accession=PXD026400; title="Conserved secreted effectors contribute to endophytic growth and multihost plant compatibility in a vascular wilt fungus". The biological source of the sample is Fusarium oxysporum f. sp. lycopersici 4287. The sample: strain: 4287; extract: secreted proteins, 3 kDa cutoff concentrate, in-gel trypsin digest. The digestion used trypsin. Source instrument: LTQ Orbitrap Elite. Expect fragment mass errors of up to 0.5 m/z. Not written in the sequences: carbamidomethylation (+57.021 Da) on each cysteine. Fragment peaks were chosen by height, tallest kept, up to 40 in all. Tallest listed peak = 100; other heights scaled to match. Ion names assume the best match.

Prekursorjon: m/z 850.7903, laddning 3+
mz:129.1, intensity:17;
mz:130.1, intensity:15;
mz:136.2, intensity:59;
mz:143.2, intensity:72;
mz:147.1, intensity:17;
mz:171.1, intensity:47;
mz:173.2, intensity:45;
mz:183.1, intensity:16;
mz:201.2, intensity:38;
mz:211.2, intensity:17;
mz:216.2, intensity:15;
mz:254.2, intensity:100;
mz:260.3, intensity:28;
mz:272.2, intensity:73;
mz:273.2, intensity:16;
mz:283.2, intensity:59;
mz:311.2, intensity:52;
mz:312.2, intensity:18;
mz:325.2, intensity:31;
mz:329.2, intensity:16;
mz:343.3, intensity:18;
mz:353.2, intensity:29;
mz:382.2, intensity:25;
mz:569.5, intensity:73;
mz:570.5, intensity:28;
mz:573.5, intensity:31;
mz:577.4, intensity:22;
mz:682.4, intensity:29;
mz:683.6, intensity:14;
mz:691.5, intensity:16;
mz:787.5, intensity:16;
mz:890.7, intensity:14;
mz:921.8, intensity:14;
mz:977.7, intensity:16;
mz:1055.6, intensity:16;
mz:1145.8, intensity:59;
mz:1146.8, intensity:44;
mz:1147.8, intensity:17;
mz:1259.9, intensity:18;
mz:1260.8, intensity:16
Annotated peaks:
* 129.1 = y1-18
* 136.2 = imm Y
* 143.2 = a2
* 147.1 = y1
* 171.1 = b2
* 254.2 = b3-18
* 260.3 = y2
* 272.2 = b3
* 343.3 = a4
* 353.2 = b4-18
* 569.5 = y5
* 570.5 = y5 isotope
* 682.4 = y6
* 683.6 = y6 isotope
* 787.5 = b15^2+
* 890.7 = y8
* 977.7 = y9
* 1145.8 = y11
* 1146.8 = y11 isotope
* 1259.9 = y12
* 1260.8 = y12 isotope
ID: GITVADYNTENLNPASAHLPLVIK, 90%
Intensity explained: 62%
Bonds covered: 10 of 23
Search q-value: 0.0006
Neutral mass: 2549.349 Da